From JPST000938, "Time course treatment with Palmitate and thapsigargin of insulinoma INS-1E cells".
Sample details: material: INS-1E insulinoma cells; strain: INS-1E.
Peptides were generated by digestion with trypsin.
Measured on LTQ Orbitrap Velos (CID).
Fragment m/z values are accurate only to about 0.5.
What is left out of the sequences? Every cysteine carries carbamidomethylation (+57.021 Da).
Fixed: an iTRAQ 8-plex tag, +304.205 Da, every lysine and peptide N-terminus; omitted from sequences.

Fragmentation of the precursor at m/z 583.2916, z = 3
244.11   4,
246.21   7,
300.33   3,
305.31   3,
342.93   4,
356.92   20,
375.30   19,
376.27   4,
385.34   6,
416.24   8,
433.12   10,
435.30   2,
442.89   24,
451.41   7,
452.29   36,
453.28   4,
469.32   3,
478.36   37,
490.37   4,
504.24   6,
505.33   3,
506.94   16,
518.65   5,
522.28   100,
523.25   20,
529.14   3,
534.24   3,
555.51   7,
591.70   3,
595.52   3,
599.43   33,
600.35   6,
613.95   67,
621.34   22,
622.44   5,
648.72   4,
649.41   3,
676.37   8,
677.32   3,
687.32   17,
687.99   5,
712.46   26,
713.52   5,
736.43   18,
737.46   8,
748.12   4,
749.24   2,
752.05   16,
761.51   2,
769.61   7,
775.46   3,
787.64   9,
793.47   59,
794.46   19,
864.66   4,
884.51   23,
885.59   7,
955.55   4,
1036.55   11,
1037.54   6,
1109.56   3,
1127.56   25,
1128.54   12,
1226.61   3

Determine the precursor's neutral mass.
Result 1746.853 Da; calc: (m/z − 1.00728) × 3.

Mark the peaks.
{"246.21": "y(2) +AR", "375.30": "y(3) +E", "522.28": "y(4) +F", "621.34": "y(5) +V", "736.43": "y(6) +D", "793.47": "y(7) +G", "433.12": "y(8)++ +A", "490.37": "y(9)++ +D", "1036.55": "y(10) +G", "452.29": "b(1) +M[Oxidation]", "599.43": "b(2) +F", "712.46": "b(3) +L", "356.92": "b(3)++", "769.61": "b(4) +G", "884.51": "b(5) +D", "442.89": "b(5)++", "955.55": "b(6) +A", "478.36": "b(6)++", "506.94": "b(7)++ +G", "1127.56": "b(8) +D", "1226.61": "b(9) +V", "613.95": "b(9)++", "687.32": "b(10)++ +F", "752.05": "b(11)++ +E", "787.64": "b(12)++ +A", "504.24": "y(4)-H2O", "775.46": "y(7)-H2O", "469.32": "b(6)-H2O++", "1109.56": "b(8)-H2O", "376.27": "y(3) iso1", "453.28": "b(1) iso1", "523.25": "y(4) iso1", "600.35": "b(2) iso1", "622.44": "y(5) iso1", "713.52": "b(3) iso1", "737.46": "y(6) iso1", "794.46": "y(7) iso1", "885.59": "b(5) iso1", "1037.54": "y(10) iso1", "1128.54": "b(8) iso1"}

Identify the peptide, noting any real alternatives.
#1 M[Oxidation]FLGDAGDVFEAR (0.99)

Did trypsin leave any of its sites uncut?
Missed cleavages: none.

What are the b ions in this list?
b1, b2, b3, b4, b5, b6, b7, b8, b9, b10, b11 and b12.

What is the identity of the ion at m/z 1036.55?
It is y(10) at m/z 1036.55: the last 10 residues (GDAGDVFEAR), charge 1+.

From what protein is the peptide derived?
Nucleoporin p58/p45 (Nup58, P70581, Rattus norvegicus), residues 409 to 421; number of other genes with the same peptide: 1.